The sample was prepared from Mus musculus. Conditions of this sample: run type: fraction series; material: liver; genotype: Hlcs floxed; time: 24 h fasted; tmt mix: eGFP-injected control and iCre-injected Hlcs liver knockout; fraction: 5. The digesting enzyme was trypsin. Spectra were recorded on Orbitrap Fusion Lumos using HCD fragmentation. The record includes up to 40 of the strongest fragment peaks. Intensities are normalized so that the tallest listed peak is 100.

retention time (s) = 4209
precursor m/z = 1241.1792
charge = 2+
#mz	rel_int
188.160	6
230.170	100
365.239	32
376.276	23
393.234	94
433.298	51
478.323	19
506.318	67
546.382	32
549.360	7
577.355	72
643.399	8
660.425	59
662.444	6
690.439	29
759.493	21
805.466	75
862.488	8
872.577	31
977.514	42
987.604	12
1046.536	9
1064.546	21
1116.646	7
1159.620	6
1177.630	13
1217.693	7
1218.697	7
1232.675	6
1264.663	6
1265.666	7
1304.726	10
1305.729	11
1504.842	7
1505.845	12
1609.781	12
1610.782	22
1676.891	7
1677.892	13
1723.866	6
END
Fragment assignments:
mz,ion
230.170,tag ion
365.239,a1
376.276,y1
393.234,b1
433.298,y2
478.323,a2
506.318,b2
546.382,y3
549.360,a3
577.355,b3
643.399,y4-NH3
660.425,y4
662.444,a4
690.439,b4
759.493,y5
805.466,b5
862.488,b6
872.577,y6
977.514,b7
987.604,y7
1046.536,b8-H2O
1064.546,b8
1116.646,y8
1159.620,b9-H2O
1177.630,b9
1217.693,y9
1218.697,y9 isotope
1232.675,precursor-NH3(2+)
1264.663,b10
1265.666,b10 isotope
1304.726,y10
1305.729,y10 isotope
1504.842,y12
1505.845,y12 isotope
1609.781,b13
1610.782,b13 isotope
1676.891,y14
1677.892,y14 isotope
Best candidate: (tmt)-YIALDGDSLSTEDLVNLGK(tmt), 99%
Mods: a TMT 6/10/11-plex tag on the N-terminus and a TMT 6/10/11-plex tag on K19 | Precursor error: +0.9 ppm | Share of listed intensity explained: 99% | Backbone bonds with an ion: 18 of 18 | Source protein: Histidine ammonia-lyase (Hal, P35492) | Position in protein: 113-131